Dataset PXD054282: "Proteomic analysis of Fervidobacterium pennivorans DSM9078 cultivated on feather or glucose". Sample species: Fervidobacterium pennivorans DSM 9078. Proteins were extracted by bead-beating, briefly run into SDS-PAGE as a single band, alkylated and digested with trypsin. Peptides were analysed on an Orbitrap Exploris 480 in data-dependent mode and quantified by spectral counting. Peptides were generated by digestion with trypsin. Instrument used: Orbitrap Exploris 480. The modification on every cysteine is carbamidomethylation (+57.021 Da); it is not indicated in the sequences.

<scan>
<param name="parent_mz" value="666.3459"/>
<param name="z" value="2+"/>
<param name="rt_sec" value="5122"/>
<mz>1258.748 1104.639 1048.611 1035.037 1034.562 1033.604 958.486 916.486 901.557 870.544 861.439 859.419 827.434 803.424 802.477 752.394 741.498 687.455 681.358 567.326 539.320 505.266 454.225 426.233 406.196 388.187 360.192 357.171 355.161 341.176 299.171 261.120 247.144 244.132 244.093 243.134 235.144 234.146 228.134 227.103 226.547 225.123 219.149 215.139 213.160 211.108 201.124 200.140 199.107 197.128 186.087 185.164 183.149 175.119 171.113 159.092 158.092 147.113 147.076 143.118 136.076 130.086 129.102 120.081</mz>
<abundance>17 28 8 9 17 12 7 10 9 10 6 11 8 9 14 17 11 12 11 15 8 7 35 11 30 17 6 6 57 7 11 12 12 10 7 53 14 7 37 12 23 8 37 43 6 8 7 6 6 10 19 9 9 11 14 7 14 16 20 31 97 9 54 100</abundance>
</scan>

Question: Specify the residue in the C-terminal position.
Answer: G, glycine.

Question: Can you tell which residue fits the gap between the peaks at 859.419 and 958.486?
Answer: The difference is 99.067, which corresponds to valine (V), residue mass 99.068.

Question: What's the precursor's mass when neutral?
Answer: 1330.677 Da. Working: subtract the proton mass 1.00728 from the m/z, then multiply by 2.

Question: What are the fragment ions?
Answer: 136.076 -> Y immonium; 147.076 -> y2; 215.139 -> a2; 225.123 -> b2-18; 243.134 -> b2; 244.093 -> y3-17; 261.120 -> y3; 299.171 -> internal LNA; 355.161 -> internal PEQ; 360.192 -> internal YVP; 388.187 -> b3-18; 406.196 -> b3; 505.266 -> b4; 681.358 -> internal PEQVLN; 827.434 -> y8; 859.419 -> b7; 958.486 -> b8

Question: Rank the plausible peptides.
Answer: ELYVPEQVLNAG
Confidence: 99%
Alternatives: none in contention

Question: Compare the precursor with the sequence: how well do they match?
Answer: +0.3 ppm, based on a calculated m/z of 666.3457.

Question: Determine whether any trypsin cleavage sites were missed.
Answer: Count: 0.